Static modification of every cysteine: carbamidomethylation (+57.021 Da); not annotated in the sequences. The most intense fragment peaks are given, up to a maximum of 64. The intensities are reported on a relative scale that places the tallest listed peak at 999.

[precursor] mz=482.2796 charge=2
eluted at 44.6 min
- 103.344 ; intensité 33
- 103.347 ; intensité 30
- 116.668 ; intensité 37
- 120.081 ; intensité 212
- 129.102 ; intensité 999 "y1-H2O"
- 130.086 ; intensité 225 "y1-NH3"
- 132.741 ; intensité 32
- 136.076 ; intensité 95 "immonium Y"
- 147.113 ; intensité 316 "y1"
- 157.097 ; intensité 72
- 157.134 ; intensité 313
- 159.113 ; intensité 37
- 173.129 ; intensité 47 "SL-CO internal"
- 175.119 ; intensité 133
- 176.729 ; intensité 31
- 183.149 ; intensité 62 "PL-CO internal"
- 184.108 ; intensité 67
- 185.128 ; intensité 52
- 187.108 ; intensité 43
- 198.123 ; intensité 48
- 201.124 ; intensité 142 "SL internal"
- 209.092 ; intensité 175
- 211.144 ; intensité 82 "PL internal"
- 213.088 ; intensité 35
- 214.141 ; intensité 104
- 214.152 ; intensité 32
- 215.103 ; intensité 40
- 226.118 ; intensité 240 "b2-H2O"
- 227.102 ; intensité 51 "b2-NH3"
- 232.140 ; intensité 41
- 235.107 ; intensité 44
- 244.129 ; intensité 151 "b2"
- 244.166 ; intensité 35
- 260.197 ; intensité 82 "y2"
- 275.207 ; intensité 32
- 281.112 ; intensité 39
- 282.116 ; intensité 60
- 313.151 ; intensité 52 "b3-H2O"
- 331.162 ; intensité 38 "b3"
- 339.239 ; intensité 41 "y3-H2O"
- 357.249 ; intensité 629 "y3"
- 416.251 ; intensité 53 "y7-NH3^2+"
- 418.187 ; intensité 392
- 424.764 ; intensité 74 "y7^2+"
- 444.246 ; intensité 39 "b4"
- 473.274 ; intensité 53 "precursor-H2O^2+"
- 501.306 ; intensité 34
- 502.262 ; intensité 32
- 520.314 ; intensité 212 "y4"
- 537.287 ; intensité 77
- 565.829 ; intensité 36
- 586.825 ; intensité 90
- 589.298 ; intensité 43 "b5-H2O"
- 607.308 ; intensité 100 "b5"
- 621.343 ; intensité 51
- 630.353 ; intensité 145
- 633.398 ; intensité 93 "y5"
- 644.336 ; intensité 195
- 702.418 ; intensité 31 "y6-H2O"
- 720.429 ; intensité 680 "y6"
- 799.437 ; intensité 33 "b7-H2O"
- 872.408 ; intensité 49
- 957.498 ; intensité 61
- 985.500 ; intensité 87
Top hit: DKSLYPLK
Confidence: 0.99
Mods: none
Monoisotopic mass: 962.5437 Da
Precursor error: +1.0 ppm
Intensity explained: 61%
Bond coverage: 7 of 7
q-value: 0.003
Observed mass: 962.545 Da
Order not shown by the fragments: none

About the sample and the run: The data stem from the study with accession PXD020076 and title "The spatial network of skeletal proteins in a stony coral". The material is from Stylophora pistillata. Conditions of this sample: material: skeleton (cleaned skeletal powder); treatment: BS3 cross-linking; extract: EDTA-soluble skeletal organic matrix. The sample was digested using trypsin. Measurements were performed with Q Exactive HF as the instrument.